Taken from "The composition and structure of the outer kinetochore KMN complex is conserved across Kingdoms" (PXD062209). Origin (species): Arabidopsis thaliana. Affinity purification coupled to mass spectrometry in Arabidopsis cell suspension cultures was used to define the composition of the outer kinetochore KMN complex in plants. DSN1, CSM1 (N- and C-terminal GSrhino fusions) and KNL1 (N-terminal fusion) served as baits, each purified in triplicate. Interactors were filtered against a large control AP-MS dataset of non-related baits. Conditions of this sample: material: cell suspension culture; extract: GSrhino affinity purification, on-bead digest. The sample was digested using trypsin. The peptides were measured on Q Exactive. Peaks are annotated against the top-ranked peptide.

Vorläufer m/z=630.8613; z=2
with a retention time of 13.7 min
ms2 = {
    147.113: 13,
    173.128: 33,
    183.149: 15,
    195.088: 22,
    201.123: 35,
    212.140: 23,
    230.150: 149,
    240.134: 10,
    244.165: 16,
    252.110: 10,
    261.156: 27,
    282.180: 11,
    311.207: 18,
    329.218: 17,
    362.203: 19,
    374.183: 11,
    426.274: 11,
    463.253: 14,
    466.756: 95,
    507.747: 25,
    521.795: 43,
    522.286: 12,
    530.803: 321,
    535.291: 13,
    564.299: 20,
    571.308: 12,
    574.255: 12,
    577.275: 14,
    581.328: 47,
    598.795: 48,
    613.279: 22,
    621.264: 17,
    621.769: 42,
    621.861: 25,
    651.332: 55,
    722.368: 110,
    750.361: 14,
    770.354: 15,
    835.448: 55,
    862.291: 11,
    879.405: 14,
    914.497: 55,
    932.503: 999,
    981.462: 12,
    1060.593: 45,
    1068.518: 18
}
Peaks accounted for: 147.113 -> y1 | 173.128 -> a2 | 201.123 -> b2 | 212.140 -> int(TK-H2O) | 230.150 -> int(TK) | 261.156 -> y3 | 282.180 -> int(PLA) | 311.207 -> b3-H2O | 329.218 -> b3 | 362.203 -> y4 | 426.274 -> b4 | 463.253 -> y5 | 466.756 -> y10^2 | 521.795 -> y11-H2O^2 | 522.286 -> y11-NH3^2 | 530.803 -> y11^2 | 564.299 -> y6 | 571.308 -> int(PLASTT) | 581.328 -> y12^2 | 621.861 -> parent-H2O^2 | 651.332 -> y7 | 722.368 -> y8 | 835.448 -> y9 | 914.497 -> y10-H2O | 932.503 -> y10 | 1060.593 -> y11
Candidate: VTKPLASTTTGGK
Confidence: 99%
Not ruled out: n/a
Mods: none | Chemical formula: C54H97N15O19 | Error: -0.4 ppm | Bonds covered: 11 of 12 | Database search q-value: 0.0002 | Stretches of unproven order: none